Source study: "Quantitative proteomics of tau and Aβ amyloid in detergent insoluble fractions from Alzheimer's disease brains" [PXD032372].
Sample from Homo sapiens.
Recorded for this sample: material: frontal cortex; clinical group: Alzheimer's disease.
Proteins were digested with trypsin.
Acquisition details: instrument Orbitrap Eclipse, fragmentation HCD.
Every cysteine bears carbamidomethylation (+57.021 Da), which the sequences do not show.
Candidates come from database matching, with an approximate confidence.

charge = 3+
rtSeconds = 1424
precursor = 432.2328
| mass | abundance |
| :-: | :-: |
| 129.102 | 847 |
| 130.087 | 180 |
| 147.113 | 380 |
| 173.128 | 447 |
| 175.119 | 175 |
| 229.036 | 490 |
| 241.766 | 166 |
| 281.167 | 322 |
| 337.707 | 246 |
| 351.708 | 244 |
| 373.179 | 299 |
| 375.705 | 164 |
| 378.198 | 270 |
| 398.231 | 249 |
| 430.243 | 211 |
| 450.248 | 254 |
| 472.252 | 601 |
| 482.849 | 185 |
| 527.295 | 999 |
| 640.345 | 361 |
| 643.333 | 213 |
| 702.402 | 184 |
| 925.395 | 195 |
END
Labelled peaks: y5 527.30; b4 472.25; b6 640.35; b3 373.18; y4 430.24; y1 175.12
Interpretation: RTDVPAQPGPTR (99%)
Mods: none; Calculated mass: 1293.6789 Da; Explained intensity: 34%; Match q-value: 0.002; Protein match: Tripartite motif-containing protein 46 (TRIM46, Q7Z4K8); Position in protein: 468-479; Precursor neutral mass: 1293.677 Da; Residues whose order the peaks leave open: R1-D3, P5-A6, G9-T11